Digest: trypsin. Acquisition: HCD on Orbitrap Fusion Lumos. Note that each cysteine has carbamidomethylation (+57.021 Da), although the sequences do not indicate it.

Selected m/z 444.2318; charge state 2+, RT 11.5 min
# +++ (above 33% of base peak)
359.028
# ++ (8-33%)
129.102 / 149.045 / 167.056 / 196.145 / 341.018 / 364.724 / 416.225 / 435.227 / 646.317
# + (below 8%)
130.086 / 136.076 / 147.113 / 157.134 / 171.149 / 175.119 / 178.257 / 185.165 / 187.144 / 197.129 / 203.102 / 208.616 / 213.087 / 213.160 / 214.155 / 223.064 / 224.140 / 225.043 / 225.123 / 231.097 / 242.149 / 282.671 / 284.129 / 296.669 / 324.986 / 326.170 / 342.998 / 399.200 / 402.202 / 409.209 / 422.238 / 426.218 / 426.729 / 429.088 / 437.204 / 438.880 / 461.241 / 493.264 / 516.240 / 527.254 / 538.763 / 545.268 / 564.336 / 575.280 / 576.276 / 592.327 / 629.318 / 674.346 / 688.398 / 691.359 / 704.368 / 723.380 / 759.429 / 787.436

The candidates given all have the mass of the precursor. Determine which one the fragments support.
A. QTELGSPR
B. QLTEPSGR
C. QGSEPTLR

Pick B, QLTEPSGR. b and y ions that find a matching peak: 3 for A, 6 for B and 1 for C.

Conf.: 98%
Assignments:
y1 175.119
y4 416.225
y4^2 208.616
y5 545.268
y6 646.317
b2 242.149
y4-17 399.200
y5-18 527.254
b2-18 224.140
b2-17 225.123
b3-17 326.170
a2 214.155
p-18^2 435.227